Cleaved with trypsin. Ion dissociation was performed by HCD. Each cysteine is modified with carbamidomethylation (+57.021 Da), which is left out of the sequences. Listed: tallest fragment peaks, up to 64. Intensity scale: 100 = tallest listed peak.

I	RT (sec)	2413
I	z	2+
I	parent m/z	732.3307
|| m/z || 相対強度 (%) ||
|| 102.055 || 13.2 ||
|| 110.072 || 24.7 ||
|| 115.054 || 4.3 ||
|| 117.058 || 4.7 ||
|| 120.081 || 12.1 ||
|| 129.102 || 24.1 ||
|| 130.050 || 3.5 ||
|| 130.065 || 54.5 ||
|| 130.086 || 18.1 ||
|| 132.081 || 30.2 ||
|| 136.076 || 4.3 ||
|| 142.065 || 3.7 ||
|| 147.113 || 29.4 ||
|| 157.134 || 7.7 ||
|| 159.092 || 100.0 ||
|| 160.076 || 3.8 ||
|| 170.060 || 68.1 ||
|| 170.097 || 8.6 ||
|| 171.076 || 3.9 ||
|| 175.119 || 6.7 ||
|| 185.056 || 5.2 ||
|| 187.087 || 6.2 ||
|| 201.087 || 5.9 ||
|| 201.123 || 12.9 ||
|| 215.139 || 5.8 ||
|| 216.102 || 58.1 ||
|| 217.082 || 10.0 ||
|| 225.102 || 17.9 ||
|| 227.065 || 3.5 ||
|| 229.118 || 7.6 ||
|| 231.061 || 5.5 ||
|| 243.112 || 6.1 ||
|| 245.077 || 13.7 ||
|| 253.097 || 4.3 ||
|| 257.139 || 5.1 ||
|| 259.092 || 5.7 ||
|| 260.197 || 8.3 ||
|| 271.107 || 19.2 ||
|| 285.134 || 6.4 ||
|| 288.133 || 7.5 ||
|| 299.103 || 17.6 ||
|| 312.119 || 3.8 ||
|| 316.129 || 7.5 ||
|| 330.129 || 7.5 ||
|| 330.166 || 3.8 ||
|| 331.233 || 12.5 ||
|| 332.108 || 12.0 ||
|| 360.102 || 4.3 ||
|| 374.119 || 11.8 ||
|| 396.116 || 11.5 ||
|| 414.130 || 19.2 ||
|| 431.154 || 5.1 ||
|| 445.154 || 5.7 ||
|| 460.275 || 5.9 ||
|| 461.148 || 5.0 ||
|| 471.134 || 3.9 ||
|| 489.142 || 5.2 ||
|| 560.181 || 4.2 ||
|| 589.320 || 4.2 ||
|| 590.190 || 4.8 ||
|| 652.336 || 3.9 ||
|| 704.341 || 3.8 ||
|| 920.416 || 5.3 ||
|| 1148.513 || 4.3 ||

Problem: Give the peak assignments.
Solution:
ion	m/z
imm E	102.055
y1-H2O	129.102
y1-NH3	130.086
y1	147.113
imm W	159.092
y2	260.197
a2	288.133
internal-EEA-H2O	312.119
b2	316.129
internal-EEA	330.129
internal-DLT	330.166
y3	331.233
internal-TDD	332.108
internal-DDE	360.102
internal-DEE	374.119
b3	431.154
internal-DEEA	445.154
y4	460.275
internal-TDDE	461.148
internal-DDEE	489.142
y5	589.320
y6	704.341
y8	920.416
y10	1148.513

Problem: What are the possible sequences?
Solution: WEDLTDDEEAIK - secure

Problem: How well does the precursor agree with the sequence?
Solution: The theoretical m/z is 732.3305, which gives an error of +0.3 ppm.

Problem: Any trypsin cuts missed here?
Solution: Count: 0.

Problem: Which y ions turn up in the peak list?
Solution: y1, y2, y3, y4, y5, y6, y8 and y10.

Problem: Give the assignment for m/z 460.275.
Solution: Identity of m/z 460.275: y4 - the last 4 residues (EAIK), charge 1+.